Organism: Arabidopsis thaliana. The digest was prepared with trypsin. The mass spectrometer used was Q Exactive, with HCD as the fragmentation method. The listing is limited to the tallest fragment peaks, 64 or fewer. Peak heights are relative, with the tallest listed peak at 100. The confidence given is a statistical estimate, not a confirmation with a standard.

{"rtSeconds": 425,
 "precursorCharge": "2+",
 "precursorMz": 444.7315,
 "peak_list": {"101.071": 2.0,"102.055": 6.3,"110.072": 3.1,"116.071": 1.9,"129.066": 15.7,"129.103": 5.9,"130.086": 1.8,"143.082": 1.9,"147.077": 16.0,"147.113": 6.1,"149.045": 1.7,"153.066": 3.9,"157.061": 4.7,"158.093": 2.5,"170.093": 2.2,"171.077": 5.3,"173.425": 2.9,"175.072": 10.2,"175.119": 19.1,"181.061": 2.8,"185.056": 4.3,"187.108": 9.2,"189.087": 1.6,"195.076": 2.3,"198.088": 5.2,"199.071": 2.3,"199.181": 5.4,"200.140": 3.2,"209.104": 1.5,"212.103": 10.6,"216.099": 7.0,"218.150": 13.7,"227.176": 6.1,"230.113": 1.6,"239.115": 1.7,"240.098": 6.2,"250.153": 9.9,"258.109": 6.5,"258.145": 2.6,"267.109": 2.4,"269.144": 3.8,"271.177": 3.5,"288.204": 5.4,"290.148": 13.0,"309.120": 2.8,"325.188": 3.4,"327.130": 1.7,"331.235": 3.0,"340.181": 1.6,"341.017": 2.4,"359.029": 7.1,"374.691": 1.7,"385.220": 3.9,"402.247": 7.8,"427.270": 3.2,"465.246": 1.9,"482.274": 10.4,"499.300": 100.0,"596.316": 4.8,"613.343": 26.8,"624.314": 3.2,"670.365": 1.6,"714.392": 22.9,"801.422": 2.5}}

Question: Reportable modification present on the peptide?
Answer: No modifications to list.

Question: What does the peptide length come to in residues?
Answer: It has 8 residues.

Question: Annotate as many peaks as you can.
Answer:
499.30 y4
613.34 y5
714.39 y6
175.12 y1
147.08 a2
212.10 int. NP
482.27 y4-NH3
175.07 b2
250.15 y4(2+)
402.25 y3
216.10 int. TN
258.11 b3-H2O
288.20 y2
171.08 int. ST-H2O
198.09 int. TN-H2O
596.32 y5-NH3
157.06 b2-H2O
385.22 y3-NH3
271.18 y2-NH3
325.19 int. PNI
158.09 y1-NH3
801.42 y7
189.09 int. ST

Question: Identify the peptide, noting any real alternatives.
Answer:
1. SSTNPNIR, 99%

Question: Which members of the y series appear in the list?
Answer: y1, y2, y3, y4, y5, y6 and y7.

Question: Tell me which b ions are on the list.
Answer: b2.

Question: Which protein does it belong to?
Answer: DNA-directed RNA polymerase D subunit 2b (NRPD2b, Q9LV32), residues 676 to 683 (other genes whose proteins hold it: 7).

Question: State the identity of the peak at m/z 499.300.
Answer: Peak at m/z 499.300, assigned y4: the last 4 residues (PNIR), charge 1+.